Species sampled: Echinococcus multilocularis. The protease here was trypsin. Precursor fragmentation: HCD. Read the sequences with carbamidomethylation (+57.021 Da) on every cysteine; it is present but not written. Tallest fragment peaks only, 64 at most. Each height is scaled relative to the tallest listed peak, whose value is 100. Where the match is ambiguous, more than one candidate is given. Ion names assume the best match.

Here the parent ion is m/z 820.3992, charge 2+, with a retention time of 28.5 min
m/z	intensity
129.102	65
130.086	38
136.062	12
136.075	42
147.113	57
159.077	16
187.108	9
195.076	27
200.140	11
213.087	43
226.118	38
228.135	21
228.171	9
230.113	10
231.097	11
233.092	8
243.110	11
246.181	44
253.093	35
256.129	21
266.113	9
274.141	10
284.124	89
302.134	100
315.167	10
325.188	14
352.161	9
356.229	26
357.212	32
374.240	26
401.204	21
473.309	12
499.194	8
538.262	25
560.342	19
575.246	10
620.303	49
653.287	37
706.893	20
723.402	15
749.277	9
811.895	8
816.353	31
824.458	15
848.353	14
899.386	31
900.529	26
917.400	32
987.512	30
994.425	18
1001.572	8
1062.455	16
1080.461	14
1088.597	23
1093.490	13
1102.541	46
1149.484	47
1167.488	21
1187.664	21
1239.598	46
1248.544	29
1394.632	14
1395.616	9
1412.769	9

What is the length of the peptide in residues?
A total of 14 residues.

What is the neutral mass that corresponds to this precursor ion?
1638.784 Da; that is (m/z − 1.00728) times 2.

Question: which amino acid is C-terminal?
Lysine (K).

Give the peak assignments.
147.11 is y1+, 246.18 is y2+, 374.24 is y3+, 473.31 is y4+, 560.34 is y5+, 723.40 is y6+, 824.46 is y7+, 987.51 is y8+, 1102.54 is y9+, 1239.60 is y10+, 620.30 is y10++, 231.10 is b2+, 302.13 is b3+, 401.20 is b4+, 538.26 is b5+, 653.29 is b6+, 816.35 is b7+, 917.40 is b8+, 1080.46 is b9+, 1167.49 is b10+, 1394.63 is b12+, 129.10 is y1-H2O+, 130.09 is y1-NH3+, 228.17 is y2-H2O+, 356.23 is y3-H2O+, 357.21 is y3-NH3+, 213.09 is b2-H2O+, 284.12 is b3-H2O+, 899.39 is b8-H2O+, 1062.46 is b9-H2O+, 1149.48 is b10-H2O+, 575.25 is b10-H2O++, 1248.54 is b11-H2O+, 274.14 is a3+, 811.90 is precursor-NH3++, 159.08 is internal SA, 187.11 is internal SV, 200.14 is internal VQ-CO, 228.14 is internal VQ, 253.09 is internal HD, 315.17 is internal SVQ, 352.16 is internal VHD, 136.08 is imm(Y)

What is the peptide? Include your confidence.
[Acetyl]-TSAVHDYTYSVQVK
Estimated probability: 99%

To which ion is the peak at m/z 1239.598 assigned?
At m/z 1239.598: y10+, corresponding to the last 10 residues (HDYTYSVQVK), charge 1+.